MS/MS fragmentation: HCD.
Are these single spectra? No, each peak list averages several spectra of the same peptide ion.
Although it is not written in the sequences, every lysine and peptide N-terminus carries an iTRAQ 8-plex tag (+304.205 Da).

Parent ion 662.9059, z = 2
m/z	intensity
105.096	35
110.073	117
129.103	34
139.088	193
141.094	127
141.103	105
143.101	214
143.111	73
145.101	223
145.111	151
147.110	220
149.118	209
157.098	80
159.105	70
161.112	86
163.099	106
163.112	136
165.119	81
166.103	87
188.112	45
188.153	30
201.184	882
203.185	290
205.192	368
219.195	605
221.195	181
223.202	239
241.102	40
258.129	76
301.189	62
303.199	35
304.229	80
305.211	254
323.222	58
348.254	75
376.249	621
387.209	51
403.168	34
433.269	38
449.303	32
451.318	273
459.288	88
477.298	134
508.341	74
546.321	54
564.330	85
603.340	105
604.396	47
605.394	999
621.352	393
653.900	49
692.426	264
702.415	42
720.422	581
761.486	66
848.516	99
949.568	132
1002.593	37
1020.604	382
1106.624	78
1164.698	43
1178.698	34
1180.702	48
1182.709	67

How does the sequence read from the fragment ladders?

The precursor, m/z 662.9059 with charge state 2+, has neutral mass 1323.797 Da.

y ions in order from the C-terminus, measured from water plus a proton (19.018):
y1 451.318: +432.300 = K(+304.21)
y2 508.341: +57.023 = G
y3 605.394: +97.053 = P
y ion 761.486: +156.092 = maybe R, or G + V; order not shown
y ion 848.516: +87.030 = S
y ion 949.568: +101.052 = T
From the last y ion up to MH+: 375.24 = A with the terminal +304.21

The b series goes from the N-terminus, and its starting value is a proton (1.007):
b1 376.249: +375.242 = A with the terminal +304.21
b2 477.298: +101.049 = T
b3 564.330: +87.032 = S
b4 621.352: +57.022 = G
b5 720.422: +99.070 = V
MH+ less water exceeds the last b ion by 586.37, corresponding to a stretch that the mass alone does not identify

Answer: the peptide is ATSGVPGK, with calculated mass 1323.797 Da.

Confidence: 99%
Marked peaks:
  305.211 intact tag
  348.254 a1
  376.249 b1
  449.303 a2
  451.318 y1
  459.288 b2-H2O
  477.298 b2
  508.341 y2
  546.321 b3-H2O
  564.330 b3
  603.340 b4-H2O
  605.394 y3
  621.352 b4
  653.900 p-H2O 2+
  692.426 a5
  702.415 b5-H2O
  720.422 b5
  761.486 y5
  848.516 y6
  949.568 y7